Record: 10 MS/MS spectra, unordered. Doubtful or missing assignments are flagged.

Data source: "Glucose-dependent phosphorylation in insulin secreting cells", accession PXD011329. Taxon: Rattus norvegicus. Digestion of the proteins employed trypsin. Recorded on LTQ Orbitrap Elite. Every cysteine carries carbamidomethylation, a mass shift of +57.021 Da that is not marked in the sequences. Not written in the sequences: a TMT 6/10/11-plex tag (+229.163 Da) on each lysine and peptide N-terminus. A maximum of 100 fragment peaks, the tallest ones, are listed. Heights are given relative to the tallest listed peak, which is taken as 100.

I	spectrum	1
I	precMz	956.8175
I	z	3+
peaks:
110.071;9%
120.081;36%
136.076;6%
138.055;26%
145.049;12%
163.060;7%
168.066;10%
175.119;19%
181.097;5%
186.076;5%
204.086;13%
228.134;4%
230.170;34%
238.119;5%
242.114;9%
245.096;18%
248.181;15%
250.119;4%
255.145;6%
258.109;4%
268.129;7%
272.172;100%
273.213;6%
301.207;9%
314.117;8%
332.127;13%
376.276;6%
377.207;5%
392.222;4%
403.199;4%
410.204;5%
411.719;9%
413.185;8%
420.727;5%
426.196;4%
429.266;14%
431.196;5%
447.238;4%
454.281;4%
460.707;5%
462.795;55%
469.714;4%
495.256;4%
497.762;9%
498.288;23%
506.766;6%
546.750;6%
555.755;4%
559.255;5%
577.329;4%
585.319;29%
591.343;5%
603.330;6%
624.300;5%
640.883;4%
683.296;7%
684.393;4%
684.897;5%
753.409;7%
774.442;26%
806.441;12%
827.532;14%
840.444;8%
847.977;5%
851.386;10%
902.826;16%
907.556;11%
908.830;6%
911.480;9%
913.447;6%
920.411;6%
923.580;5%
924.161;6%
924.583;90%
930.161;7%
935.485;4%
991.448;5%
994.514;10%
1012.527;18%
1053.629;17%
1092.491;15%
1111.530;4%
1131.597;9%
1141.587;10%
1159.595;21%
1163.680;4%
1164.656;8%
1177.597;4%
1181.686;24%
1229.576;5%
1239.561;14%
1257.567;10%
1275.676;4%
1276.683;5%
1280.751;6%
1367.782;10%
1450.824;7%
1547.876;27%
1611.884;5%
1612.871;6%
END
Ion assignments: 272.172 = y2; 924.583 = y6; 462.795 = y6^2; 120.081 = imm. F; 230.170 = intact tag; 585.319 = b4-98; 1547.876 = y12-64; 774.442 = y12-64^2; 1181.686 = y8; 498.288 = b3-98; 1159.595 = b10-98; 175.119 = y1; 245.096 = internal-PM(ox); 1012.527 = b9-98; 1053.629 = y7; 1092.491 = b9-18; 429.266 = b2; 827.532 = y5; 1239.561 = b10-18; 332.127 = internal-PM(ox)S; 806.441 = y12^2; 907.556 = y6-17; 851.386 = b6; 1367.782 = y10; 1257.567 = b10; 301.207 = b1; 911.480 = b8-98; 314.117 = internal-PM(ox)S-18; 840.444 = b7-98; 1164.656 = y8-17; 1450.824 = y11-64; 753.409 = b6-98; 683.296 = b4; 273.213 = a1; 255.145 = y2-17; 920.411 = b7-18; 924.161 = prec-98^3; 1280.751 = y9; 1229.576 = a10; 991.448 = b8-18; 1611.884 = y12; 431.196 = internal-PM(ox)SV; 559.255 = internal-PM(ox)SVQ; 684.897 = y10^2 13C; 591.343 = y8^2; 684.393 = y10^2; 640.883 = y9^2; 1163.680 = y8-18; 935.485 = prec-64^3; 258.109 = internal-QE; 228.134 = internal-VQ; 454.281 = y6-17^2
Suggested sequence: AQS(ph)SPASATFPM(ox)SVQEPPTKPR
P(correct): 55%
Alternatives: AQSS(ph)PASATFPM(ox)SVQEPPTKPR (45%)
The doubt is over which residue is modified.

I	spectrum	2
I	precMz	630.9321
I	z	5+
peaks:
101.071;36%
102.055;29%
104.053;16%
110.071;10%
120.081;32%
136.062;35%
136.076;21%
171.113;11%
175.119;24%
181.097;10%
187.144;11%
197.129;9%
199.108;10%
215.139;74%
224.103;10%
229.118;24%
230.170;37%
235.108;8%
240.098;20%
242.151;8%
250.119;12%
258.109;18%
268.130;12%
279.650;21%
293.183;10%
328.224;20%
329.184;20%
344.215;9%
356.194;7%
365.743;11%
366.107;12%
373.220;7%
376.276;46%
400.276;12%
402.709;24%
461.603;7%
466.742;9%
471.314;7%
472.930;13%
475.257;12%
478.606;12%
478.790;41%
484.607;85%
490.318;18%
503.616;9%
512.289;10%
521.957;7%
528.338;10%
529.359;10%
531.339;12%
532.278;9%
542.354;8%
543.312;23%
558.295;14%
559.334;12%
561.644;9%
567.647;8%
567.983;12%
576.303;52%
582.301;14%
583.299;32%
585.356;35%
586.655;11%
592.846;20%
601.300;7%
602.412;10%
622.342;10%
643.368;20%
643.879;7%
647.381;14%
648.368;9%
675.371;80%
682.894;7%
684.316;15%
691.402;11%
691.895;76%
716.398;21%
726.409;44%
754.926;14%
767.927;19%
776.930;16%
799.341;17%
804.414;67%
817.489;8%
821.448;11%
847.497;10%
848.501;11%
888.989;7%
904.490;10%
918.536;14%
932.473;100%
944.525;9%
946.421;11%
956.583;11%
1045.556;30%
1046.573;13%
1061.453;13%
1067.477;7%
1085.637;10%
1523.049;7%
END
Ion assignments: 932.473 = b6; 675.371 = b4; 691.895 = y10^2; 804.414 = b5; 576.303 = b3; 726.409 = y11-98^2; 478.790 = y6^2; 230.170 = intact tag; 101.071 = imm. Q; 583.299 = y13^3; 1045.556 = b7; 102.055 = imm. E; 175.119 = y1; 543.312 = y7^2; 328.224 = internal-LLT; 643.368 = y9^2; 592.846 = y8^2; 776.930 = y12-98^2; 104.053 = imm. M; 558.295 = b3-18; 475.257 = b2; 366.107 = internal-PTS(ph); 365.743 = y4^2; 344.215 = b1; 682.894 = y10-18^2; 373.220 = y3; 461.603 = y10^3; 356.194 = y3-17
Suggested sequence: NMTVEQLLTGSPTS(ph)PTVEPEKPTR
P(correct): 95%
Alternatives: n/a

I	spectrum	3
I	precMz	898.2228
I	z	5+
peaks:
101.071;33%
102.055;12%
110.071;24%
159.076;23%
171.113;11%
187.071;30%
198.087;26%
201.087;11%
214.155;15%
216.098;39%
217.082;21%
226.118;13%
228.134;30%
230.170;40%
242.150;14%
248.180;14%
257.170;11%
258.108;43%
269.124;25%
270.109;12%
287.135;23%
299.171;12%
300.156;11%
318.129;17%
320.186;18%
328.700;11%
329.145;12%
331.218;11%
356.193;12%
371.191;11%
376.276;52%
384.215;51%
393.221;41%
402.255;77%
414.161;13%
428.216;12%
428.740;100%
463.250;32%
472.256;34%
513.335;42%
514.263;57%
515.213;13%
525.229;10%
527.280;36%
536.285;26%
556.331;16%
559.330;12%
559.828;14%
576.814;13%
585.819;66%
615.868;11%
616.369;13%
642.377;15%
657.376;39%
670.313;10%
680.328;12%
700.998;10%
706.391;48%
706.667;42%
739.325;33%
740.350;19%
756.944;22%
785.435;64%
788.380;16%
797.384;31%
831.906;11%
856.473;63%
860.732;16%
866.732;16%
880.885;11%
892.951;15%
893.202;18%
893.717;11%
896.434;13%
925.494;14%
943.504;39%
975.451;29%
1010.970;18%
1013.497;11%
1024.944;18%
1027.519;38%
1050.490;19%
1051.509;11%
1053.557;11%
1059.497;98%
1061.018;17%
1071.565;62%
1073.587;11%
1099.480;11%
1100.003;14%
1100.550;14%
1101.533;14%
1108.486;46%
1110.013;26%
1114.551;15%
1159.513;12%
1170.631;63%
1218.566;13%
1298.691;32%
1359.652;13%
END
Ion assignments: 1059.497 = y18-98^2; 402.255 = b2; 785.435 = b6; 856.473 = b7; 1170.631 = b10; 1071.565 = b9; 514.263 = y6^2; 376.276 = y1; 1108.486 = y18^2; 258.108 = internal-QE; 513.335 = y2; 230.170 = intact tag; 943.504 = b8; 657.376 = b5; 216.098 = internal-SQ; 1027.519 = y6; 101.071 = imm. Q; 739.325 = y18^3; 1298.691 = b11; 797.384 = y12^2; 187.071 = internal-GE; 228.134 = internal-QV; 975.451 = y16-98^2; 1110.013 = y19-98^2; 198.087 = internal-SQ-18; 269.124 = internal-GTQ-18; 110.071 = imm. H; 287.135 = internal-GTQ; 159.076 = internal-GT; 217.082 = internal-SE; 740.350 = y11-17^2; 1010.970 = y17-98^2; 318.129 = internal-SET; 788.380 = y12-18^2; 556.331 = b4; 642.377 = y3; 214.155 = internal-QL-28; 1114.551 = y7; 242.150 = internal-QL; 925.494 = b8-18; 226.118 = internal-APG; 1359.652 = y10; 102.055 = imm. E; 680.328 = y10^2; 356.193 = internal-QVQ; 428.216 = internal-QLGE; 329.145 = internal-GEAA; 299.171 = internal-QLG; 1099.480 = y18-18^2; 201.087 = internal-EA; 300.156 = internal-LGE; 371.191 = internal-LGEA; 1053.557 = b9-18; 331.218 = b1; 257.170 = y2^2; 171.113 = internal-LG; 880.885 = y13^2
Suggested sequence: TAPGTQASQVQLGEAAGSASETPAGTES(ph)PHSSASPCQEHK
P(correct): 98%
Alternatives: n/a

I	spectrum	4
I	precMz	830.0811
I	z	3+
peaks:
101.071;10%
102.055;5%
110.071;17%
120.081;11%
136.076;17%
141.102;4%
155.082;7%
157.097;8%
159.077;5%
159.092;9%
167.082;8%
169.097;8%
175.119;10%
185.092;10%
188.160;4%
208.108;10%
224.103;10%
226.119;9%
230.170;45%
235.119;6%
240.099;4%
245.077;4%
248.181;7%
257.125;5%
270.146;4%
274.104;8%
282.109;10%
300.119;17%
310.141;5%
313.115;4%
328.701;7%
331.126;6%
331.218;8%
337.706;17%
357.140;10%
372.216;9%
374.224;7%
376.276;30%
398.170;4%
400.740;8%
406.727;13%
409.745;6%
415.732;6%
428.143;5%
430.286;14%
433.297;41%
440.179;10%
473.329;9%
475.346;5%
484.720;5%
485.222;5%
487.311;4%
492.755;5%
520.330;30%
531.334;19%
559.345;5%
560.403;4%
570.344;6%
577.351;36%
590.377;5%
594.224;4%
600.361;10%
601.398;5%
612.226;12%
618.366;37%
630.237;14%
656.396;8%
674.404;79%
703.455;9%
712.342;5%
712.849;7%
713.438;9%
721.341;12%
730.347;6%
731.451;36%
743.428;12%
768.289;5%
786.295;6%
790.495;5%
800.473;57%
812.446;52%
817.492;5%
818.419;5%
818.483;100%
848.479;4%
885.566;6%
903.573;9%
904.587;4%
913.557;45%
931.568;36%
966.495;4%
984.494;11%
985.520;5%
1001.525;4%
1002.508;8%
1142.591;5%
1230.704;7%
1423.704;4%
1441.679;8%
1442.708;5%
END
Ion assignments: 818.483 = b6; 674.404 = y5; 800.473 = b6-18; 230.170 = intact tag; 913.557 = b7-18; 433.297 = y2; 618.366 = b4; 931.568 = b7; 577.351 = y4; 731.451 = b5; 520.330 = y3; 376.276 = y1; 531.334 = b3; 337.706 = y5^2; 300.119 = internal-PSD; 430.286 = b2; 743.428 = y6-98; 282.109 = internal-PSD-18; 357.140 = internal-PSDG; 600.361 = b4-18; 185.092 = internal-PS; 703.455 = a5; 903.573 = a7; 372.216 = y6-98^2; 713.438 = b5-18; 656.396 = y5-18; 331.218 = b1; 274.104 = internal-DGT; 167.082 = internal-PS-18; 1002.508 = y9-98; 157.097 = internal-PS-28; 155.082 = internal-PG; 328.701 = y5-18^2; 331.126 = internal-DGTG; 730.347 = y14-98^2; 415.732 = y7-98^2; 559.345 = y4-18; 159.077 = internal-GT
Suggested sequence: TVTSLSLPSDGTGDSS(ph)PGSGK
P(correct): 95%
Alternatives: n/a

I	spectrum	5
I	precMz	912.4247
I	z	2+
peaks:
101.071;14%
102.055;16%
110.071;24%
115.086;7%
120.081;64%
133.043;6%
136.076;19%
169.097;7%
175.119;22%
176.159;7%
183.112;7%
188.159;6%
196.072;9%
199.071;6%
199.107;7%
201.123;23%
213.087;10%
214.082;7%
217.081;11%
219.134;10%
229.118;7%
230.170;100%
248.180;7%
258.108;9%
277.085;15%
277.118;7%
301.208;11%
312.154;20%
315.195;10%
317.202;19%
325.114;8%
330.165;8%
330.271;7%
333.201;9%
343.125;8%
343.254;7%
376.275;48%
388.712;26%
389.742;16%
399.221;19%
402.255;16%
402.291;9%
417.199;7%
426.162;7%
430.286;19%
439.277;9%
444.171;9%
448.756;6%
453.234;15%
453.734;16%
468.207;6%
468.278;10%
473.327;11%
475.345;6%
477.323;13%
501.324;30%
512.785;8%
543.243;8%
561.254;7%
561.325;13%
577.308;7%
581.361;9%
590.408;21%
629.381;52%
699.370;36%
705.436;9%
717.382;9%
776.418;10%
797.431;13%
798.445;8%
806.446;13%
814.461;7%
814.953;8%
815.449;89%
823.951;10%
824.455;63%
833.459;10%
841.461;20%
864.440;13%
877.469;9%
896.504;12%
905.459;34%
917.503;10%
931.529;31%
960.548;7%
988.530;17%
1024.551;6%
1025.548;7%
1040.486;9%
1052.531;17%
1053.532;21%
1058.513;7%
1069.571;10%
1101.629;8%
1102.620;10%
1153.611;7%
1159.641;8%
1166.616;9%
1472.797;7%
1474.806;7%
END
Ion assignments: 230.170 = intact tag; 120.081 = imm. F; 629.381 = b4; 905.459 = b6; 501.324 = b3; 201.123 = y2-18; 1053.532 = b7 13C; 841.461 = b6-64; 988.530 = b7-64; 1052.531 = b7; 102.055 = imm. E; 402.255 = b2; 101.071 = imm. Q; 473.327 = a3; 301.208 = b1; 219.134 = y2; 776.418 = b5; 877.469 = a6; 330.165 = y3-18; 417.199 = y4-18; 561.254 = y6-98
Suggested sequence: ATVQM(ox)EFLGS(ph)SETV
P(correct): 50%
Alternatives: ATVQM(ox)EFLGSS(ph)ETV (40%)
The doubt is over which residue is modified.

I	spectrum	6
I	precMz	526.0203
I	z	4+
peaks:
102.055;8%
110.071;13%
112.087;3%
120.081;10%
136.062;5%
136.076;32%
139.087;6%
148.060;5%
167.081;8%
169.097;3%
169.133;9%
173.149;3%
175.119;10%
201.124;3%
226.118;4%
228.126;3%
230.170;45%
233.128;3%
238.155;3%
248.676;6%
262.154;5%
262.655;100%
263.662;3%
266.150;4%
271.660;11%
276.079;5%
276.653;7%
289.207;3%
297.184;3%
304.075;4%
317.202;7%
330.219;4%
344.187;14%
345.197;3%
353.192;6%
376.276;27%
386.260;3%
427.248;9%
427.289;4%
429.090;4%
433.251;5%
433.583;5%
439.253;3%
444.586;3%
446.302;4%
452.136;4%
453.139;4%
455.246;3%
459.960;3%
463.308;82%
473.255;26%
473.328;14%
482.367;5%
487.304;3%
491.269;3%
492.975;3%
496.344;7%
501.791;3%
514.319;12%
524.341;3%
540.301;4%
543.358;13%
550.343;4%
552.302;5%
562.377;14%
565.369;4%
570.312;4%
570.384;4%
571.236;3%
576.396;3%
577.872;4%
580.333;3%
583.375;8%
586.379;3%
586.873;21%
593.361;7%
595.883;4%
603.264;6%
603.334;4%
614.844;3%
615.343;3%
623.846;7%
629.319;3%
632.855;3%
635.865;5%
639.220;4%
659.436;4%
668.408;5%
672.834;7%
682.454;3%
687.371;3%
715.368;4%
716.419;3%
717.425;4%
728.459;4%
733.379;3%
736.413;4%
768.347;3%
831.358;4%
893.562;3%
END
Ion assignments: 463.308 = y2; 230.170 = intact tag; 136.076 = imm. Y; 376.276 = y1; 473.255 = b3-98; 586.873 = y7-98^2; 562.377 = y3; 543.358 = y6-98^2; 672.834 = b8-98^2; 317.202 = b1; 635.865 = y7^2; 668.408 = y8-98^2; 659.436 = y4; 330.219 = y4^2; 831.358 = b5; 570.312 = b4-98; 728.459 = y5-98; 571.236 = b3; 733.379 = b5-98; 289.207 = a1; 629.319 = b7-18^2
Suggested sequence: SSS(ph)PYSKS(ph)PVSK
P(correct): 60%
Alternatives: SS(ph)SPYSKS(ph)PVSK (30%)
The doubt is over which residue is modified.

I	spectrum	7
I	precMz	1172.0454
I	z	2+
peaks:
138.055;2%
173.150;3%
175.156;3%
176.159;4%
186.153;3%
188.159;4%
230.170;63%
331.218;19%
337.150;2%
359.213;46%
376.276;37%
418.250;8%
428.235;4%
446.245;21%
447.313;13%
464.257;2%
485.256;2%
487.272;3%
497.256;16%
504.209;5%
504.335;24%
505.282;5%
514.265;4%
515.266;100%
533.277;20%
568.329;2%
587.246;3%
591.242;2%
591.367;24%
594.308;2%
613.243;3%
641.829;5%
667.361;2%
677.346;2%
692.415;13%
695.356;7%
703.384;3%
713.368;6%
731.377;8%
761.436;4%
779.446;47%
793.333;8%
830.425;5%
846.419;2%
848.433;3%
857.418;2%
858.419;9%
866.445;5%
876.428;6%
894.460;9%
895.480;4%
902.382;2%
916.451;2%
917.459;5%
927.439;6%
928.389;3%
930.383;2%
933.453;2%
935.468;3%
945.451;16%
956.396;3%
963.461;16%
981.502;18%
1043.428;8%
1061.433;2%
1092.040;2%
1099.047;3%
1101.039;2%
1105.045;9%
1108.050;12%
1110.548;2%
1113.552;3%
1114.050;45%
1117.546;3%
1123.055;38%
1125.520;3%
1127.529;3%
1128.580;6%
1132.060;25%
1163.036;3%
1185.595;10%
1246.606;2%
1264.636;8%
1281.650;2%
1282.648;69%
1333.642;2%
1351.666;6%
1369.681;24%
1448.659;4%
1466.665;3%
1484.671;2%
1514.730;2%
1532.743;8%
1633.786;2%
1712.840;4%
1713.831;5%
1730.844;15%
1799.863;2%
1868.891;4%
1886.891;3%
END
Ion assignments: 515.266 = b3-98; 1282.648 = y11; 230.170 = intact tag; 779.446 = y6; 359.213 = b1; 1123.055 = prec-98^2; 376.276 = y1; 591.367 = y4; 504.335 = y3; 1369.681 = y12; 446.245 = b2; 331.218 = a1; 981.502 = y8; 963.461 = b7-98; 1730.844 = y15; 692.415 = y5; 447.313 = y2; 1185.595 = y10; 1532.743 = y13; 793.333 = b5-18; 1043.428 = b7-18; 1264.636 = y11-18; 418.250 = a2; 1351.666 = y12-18; 713.368 = b5-98; 1128.580 = y9; 876.428 = b6-98; 504.209 = internal-PGFSD; 641.829 = y11^2; 1713.831 = y15-17; 428.235 = b2-18; 1712.840 = y15-18; 761.436 = y6-18; 613.243 = b3; 956.396 = b6-18; 1466.665 = b12-98; 1117.546 = b9-98; 1163.036 = prec-18^2; 1886.891 = y17-98; 1799.863 = y16-98; 857.418 = y15-17^2; 1633.786 = y14; 1514.730 = y13-18; 1061.433 = b7; 591.242 = internal-PGFSDS
Suggested sequence: ESS(ph)PTYSPGFSDSTSGAK
P(correct): 99%
Alternatives: n/a

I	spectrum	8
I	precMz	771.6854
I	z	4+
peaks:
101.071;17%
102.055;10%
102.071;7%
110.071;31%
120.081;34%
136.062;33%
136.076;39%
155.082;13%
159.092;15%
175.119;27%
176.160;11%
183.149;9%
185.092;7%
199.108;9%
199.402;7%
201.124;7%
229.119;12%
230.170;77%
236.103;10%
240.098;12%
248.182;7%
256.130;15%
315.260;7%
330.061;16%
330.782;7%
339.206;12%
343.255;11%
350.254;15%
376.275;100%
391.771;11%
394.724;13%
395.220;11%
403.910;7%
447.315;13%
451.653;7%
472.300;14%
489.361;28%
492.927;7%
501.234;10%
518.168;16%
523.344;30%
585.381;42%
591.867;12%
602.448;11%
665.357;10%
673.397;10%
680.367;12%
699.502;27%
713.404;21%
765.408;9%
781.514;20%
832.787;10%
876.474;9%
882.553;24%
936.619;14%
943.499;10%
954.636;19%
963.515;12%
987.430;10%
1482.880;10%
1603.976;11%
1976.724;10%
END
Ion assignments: 376.275 = y1; 230.170 = intact tag; 585.381 = b3; 489.361 = y2; 699.502 = y4; 882.553 = b6; 781.514 = b5; 954.636 = y7; 101.071 = imm. Q; 350.254 = y4^2; 256.130 = internal-PGT; 472.300 = b2; 936.619 = y7-18; 391.771 = y5-18^2; 602.448 = y3; 343.255 = b1; 1603.976 = y14-98; 501.234 = internal-PTSQS; 102.055 = imm. E; 315.260 = a1
Suggested sequence: IEIPVTPTSQSVPSS(ph)PSIPGTPILK
P(correct): 30%
Alternatives: IEIPVTPTSQSVPSSPSIPGT(ph)PILK (25%); IEIPVTPTSQSVPSSPS(ph)IPGTPILK (10%); IEIPVTPTS(ph)QSVPSSPSIPGTPILK (5%); other (30%)
The doubt is over which residue is modified.

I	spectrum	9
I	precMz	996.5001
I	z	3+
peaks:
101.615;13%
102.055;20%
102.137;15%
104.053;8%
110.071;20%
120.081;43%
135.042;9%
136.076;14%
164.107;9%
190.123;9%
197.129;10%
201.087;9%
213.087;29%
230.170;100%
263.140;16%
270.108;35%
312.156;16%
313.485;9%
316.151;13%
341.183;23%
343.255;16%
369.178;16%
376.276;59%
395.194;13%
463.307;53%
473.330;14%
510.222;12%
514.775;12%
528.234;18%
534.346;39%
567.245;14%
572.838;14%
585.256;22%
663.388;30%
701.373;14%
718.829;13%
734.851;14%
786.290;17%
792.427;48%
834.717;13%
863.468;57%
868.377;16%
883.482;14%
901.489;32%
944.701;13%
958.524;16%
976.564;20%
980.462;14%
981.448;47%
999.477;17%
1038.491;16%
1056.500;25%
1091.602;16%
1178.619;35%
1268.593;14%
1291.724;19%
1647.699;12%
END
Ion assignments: 230.170 = intact tag; 376.276 = y1; 863.468 = y6; 463.307 = y2; 792.427 = y5; 981.448 = b7-18; 534.346 = y3; 270.108 = internal-GPD; 1178.619 = y9; 901.489 = b7-98; 663.388 = y4; 213.087 = internal-PD; 102.055 = imm. E; 976.564 = y7; 528.234 = internal-PDVTD; 343.255 = b1; 868.377 = b6-18; 312.156 = internal-PDV; 369.178 = internal-GPDV; 701.373 = b5-98; 316.151 = internal-DSI; 201.087 = internal-AE
Suggested sequence: LSSS(ph)DSIGPDVTDILSDIAEEASK
P(correct): 40%
Alternatives: LSS(ph)SDSIGPDVTDILSDIAEEASK (35%); LS(ph)SSDSIGPDVTDILSDIAEEASK (25%)
The doubt is over which residue is modified.

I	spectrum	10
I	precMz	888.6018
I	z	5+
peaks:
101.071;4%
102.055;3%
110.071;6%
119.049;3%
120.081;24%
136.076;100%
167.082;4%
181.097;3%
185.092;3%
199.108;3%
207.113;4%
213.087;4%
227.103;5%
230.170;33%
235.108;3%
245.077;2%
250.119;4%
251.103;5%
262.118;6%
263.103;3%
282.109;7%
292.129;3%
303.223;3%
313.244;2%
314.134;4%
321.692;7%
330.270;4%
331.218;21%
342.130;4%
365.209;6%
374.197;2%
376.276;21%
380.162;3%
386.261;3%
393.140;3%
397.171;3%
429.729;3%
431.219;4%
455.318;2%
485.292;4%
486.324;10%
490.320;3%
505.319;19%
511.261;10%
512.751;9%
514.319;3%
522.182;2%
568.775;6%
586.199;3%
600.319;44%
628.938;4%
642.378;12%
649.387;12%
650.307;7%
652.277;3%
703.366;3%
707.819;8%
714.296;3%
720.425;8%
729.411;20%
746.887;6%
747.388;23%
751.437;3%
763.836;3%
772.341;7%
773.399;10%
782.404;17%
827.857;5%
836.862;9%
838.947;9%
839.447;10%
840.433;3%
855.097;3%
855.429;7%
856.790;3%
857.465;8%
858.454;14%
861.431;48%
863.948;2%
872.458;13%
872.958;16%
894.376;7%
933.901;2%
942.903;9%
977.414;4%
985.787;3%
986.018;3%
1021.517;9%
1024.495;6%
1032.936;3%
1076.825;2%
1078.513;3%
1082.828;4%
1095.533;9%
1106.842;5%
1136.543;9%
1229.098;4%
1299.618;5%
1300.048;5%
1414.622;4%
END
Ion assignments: 136.076 = imm. Y; 861.431 = b6; 600.319 = b4; 230.170 = intact tag; 120.081 = imm. F; 747.388 = b5; 376.276 = y1; 331.218 = b1; 729.411 = y4; 505.319 = y2; 872.958 = b11^2 13C; 858.454 = y5; 872.458 = b11^2; 642.378 = y3; 649.387 = internal-YQK; 486.324 = internal-QK; 511.261 = y6^2; 942.903 = y13^2; 1095.533 = b8; 1021.517 = y6; 836.862 = y11^2; 1136.543 = y7; 720.425 = internal-AYQK; 707.819 = y9^2; 894.376 = y12^2; 650.307 = y8^2; 772.341 = y10^2; 321.692 = y3^2; 1024.495 = b7; 365.209 = y4^2; 262.118 = internal-FN; 110.071 = imm. H; 568.775 = y7^2; 227.103 = internal-PE; 827.857 = y11-18^2; 1299.618 = y8; 977.414 = y14-98^2; 628.938 = y13^3; 213.087 = internal-PD; 485.292 = b3; 1414.622 = y9; 207.113 = internal-YA-28; 342.130 = internal-PDE; 314.134 = internal-PES; 101.071 = imm. Q; 1229.098 = b18-98^2; 763.836 = y10-17^2; 185.092 = internal-PD-28; 303.223 = a1; 235.108 = internal-YA; 199.108 = internal-PE-28; 102.055 = imm. E; 292.129 = internal-YQ; 586.199 = internal-PDEED; 263.103 = internal-DF; 429.729 = y5^2; 1078.513 = b8-17; 933.901 = y13-18^2; 455.318 = internal-KP; 245.077 = internal-DE; 863.948 = b11-17^2
Suggested sequence: TPGDFNYAYQKPESTTES(ph)PDEEDYDYESHEK
P(correct): 90%
Alternatives: n/a